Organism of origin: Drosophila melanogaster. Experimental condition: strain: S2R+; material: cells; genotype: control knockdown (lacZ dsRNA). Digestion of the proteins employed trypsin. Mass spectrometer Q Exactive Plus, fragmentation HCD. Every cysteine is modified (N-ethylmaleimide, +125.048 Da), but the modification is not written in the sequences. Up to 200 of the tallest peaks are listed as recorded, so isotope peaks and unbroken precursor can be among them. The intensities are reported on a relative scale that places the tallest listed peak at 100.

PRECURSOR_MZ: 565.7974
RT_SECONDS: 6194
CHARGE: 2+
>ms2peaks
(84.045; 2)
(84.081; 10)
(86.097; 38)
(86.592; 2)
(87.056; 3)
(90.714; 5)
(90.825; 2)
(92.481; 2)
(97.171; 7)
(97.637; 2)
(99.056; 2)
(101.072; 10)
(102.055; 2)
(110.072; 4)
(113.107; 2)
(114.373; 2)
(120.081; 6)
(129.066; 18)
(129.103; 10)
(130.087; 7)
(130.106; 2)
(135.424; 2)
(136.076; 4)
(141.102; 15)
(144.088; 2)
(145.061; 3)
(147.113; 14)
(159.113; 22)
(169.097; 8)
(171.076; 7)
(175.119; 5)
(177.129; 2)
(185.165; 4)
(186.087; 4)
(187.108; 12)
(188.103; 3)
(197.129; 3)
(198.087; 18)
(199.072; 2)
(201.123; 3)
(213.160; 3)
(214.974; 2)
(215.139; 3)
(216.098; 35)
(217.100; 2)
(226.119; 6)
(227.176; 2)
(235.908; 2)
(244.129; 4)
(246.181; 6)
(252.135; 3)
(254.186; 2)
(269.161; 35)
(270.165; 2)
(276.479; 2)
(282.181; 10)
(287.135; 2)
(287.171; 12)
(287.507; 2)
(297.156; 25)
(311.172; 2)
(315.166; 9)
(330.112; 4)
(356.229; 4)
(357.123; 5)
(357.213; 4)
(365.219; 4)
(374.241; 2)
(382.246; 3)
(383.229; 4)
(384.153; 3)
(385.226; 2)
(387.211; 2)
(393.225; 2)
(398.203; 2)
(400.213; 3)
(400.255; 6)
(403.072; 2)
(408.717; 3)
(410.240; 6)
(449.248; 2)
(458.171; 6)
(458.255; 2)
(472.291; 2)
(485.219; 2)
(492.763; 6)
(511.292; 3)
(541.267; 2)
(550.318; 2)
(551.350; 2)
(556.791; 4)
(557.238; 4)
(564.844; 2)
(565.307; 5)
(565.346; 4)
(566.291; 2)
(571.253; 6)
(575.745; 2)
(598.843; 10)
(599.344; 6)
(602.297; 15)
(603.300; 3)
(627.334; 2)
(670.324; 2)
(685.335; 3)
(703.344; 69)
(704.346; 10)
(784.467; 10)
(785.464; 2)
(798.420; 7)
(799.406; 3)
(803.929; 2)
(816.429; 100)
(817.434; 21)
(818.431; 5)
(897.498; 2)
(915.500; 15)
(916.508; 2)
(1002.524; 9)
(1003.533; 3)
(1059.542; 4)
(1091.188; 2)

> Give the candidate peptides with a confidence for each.
AGSVLTCQVK [secure]

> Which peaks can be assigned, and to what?
84.045 (imm Q-NH3) | 84.081 (imm K-NH3) | 86.097 (imm L/I) | 101.072 (a2) | 129.066 (b2) | 129.103 (y1-H2O) | 130.087 (y1-NH3) | 130.106 (y1-H2O M+1) | 145.061 (internal GS) | 147.113 (y1) | 159.113 (internal SV-CO) | 169.097 (internal SV-H2O) | 185.165 (internal VL-CO) | 187.108 (internal SV) | 188.103 (a3) | 197.129 (internal LT-H2O) | 198.087 (b3-H2O) | 213.160 (internal VL) | 215.139 (internal LT) | 216.098 (b3) | 217.100 (b3 M+1) | 226.119 (internal GSV-H2O) | 244.129 (internal GSV) | 246.181 (y2) | 287.171 (a4) | 297.156 (b4-H2O) | 315.166 (b4) | 330.112 (internal TC) | 356.229 (y3-H2O) | 357.123 (internal CQ) | 357.213 (y3-NH3) | 374.241 (y3) | 408.717 (y6++) | 410.240 (b5-H2O) | 449.248 (y7-H2O++) | 458.171 (internal TCQ) | 458.255 (y7++) | 492.763 (y8-H2O++) | 511.292 (b6-H2O) | 556.791 (p-H2O++) | 557.238 (internal TCQV) | 571.253 (internal LTCQ) | 602.297 (y4) | 603.300 (y4 M+1) | 685.335 (y5-H2O) | 703.344 (y5) | 704.346 (y5 M+1) | 798.420 (y6-H2O) | 799.406 (y6-NH3) | 816.429 (y6) | 817.434 (y6 M+1) | 818.431 (y6 M+2) | 915.500 (y7) | 916.508 (y7 M+1) | 1002.524 (y8) | 1003.533 (y8 M+1) | 1059.542 (y9)

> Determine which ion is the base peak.
You are looking at y6 at m/z 816.429, which corresponds to the last 6 residues (LTCQVK), charge 1+.